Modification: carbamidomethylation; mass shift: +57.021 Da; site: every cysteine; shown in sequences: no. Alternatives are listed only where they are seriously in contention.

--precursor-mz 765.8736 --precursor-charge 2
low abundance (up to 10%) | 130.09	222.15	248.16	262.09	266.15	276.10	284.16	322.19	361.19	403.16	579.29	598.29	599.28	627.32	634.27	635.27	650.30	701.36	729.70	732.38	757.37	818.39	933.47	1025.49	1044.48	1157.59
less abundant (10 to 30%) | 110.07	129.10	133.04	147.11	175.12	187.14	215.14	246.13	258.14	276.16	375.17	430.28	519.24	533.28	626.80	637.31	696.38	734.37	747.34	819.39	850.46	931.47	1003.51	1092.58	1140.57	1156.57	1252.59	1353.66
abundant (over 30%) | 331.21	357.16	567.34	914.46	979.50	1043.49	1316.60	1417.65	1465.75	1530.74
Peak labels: 175.12 = y(1) +R, 331.21 = y(3) +GV, 430.28 = y(4) +V, 567.34 = y(5) +H, 696.38 = y(6) +E, 914.46 = y(8) +M(ox)A, 1043.49 = y(9) +E, 1156.57 = y(10) +L, 1316.60 = y(11) +C, 1417.65 = y(12) +T, 215.14 = b(2) +IT, 375.17 = b(3) +C, 850.46 = y(8)-CH4SO, 1025.49 = y(9)-H2O, 1092.58 = y(10)-CH4SO, 650.30 = y(11)-NH3++, 1353.66 = y(12)-CH4SO, 357.16 = b(3)-H2O, 599.28 = b(5)-H2O, 187.14 = a(2), 757.37 = prec-NH3++, 1530.74 = prec, 403.16 = internal CLE, 110.07 = Imm-H, 133.04 = Imm-C(cam)
Candidates:
  ITCLEM(ox)AEHVGVR (99%)
Formula: C63H107N19O21S2
Theoretical neutral mass: 1529.7330 Da
Mass error: -0.3 ppm
Explained intensity: 57%
Bond coverage: 10 of 12
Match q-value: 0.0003
Source protein: sphingolipid C(9)-methyltransferase (SMACR_02133, A0A8S8ZW78)
Species: Sordaria macrospora

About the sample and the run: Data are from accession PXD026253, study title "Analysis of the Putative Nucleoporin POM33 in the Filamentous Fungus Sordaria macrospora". The sample was sourced from Sordaria macrospora. enzyme=trypsin. Data acquired on Q Exactive HF. Note that fragments of known charge are reported as if singly charged.